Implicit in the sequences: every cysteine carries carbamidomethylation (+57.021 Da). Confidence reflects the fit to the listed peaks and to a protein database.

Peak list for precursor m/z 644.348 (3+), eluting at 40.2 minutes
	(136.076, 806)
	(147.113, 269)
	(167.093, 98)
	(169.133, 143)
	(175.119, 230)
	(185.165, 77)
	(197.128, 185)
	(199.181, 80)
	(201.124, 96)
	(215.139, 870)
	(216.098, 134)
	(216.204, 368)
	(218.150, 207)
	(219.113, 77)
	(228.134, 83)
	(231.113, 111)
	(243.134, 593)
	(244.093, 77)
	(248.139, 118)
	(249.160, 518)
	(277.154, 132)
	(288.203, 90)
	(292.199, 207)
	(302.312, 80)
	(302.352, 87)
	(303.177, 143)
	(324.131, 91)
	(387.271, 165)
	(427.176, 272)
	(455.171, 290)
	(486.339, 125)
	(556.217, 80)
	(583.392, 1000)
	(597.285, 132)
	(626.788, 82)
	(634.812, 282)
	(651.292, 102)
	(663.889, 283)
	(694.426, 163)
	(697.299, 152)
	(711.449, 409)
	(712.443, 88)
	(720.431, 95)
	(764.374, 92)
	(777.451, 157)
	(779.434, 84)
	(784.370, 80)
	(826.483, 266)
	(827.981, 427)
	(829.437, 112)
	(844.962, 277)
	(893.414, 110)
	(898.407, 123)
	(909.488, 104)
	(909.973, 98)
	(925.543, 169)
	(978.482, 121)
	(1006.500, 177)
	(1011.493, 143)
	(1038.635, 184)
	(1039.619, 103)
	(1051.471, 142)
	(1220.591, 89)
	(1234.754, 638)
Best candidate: LEMEGHPVLVDQPVVIR [0.90]
Matched intensity: 53% | Residues the ladder does not order: E4-H6, P7-V8
Assignments:
	(136.076, 806) "none"
	(147.113, 269) "none"
	(167.093, 98) "none"
	(169.133, 143) "int PV-CO"
	(175.119, 230) "y1"
	(185.165, 77) "none"
	(197.128, 185) "int PV"
	(199.181, 80) "none"
	(201.124, 96) "none"
	(215.139, 870) "a2"
	(216.098, 134) "int DQ-CO"
	(216.204, 368) "none"
	(218.150, 207) "none"
	(219.113, 77) "none"
	(228.134, 83) "none"
	(231.113, 111) "none"
	(243.134, 593) "b2"
	(244.093, 77) "int DQ"
	(248.139, 118) "none"
	(249.160, 518) "none"
	(277.154, 132) "none"
	(288.203, 90) "y2"
	(292.199, 207) "y5++"
	(302.312, 80) "none"
	(302.352, 87) "none"
	(303.177, 143) "none"
	(324.131, 91) "int EGH"
	(387.271, 165) "y3"
	(427.176, 272) "none"
	(455.171, 290) "int MEGH"
	(486.339, 125) "y4"
	(556.217, 80) "none"
	(583.392, 1000) "y5"
	(597.285, 132) "none"
	(626.788, 82) "none"
	(634.812, 282) "none"
	(651.292, 102) "none"
	(663.889, 283) "none"
	(694.426, 163) "y6-NH3"
	(697.299, 152) "b6"
	(711.449, 409) "y6"
	(712.443, 88) "none"
	(720.431, 95) "none"
	(764.374, 92) "b14-NH3++"
	(777.451, 157) "none"
	(779.434, 84) "y14++"
	(784.370, 80) "none"
	(826.483, 266) "y7"
	(827.981, 427) "none"
	(829.437, 112) "none"
	(844.962, 277) "y15++"
	(893.414, 110) "b8"
	(898.407, 123) "none"
	(909.488, 104) "y16++"
	(909.973, 98) "none"
	(925.543, 169) "y8"
	(978.482, 121) "none"
	(1006.500, 177) "b9"
	(1011.493, 143) "none"
	(1038.635, 184) "y9"
	(1039.619, 103) "none"
	(1051.471, 142) "none"
	(1220.591, 89) "b11"
	(1234.754, 638) "y11"

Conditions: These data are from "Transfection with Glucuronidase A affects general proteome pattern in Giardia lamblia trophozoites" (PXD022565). Source species: Giardia duodenalis assemblage B. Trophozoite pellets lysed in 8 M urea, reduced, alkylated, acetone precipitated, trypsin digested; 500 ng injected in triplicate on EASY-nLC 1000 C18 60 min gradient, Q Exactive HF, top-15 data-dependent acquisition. The sample: strain: WBC6; material: trophozoites; genotype: wild type (untransfected); medium: modified TYI-S-33. Digestion of the proteins employed trypsin. For these measurements the instrument was Q Exactive HF and fragmentation was done by HCD.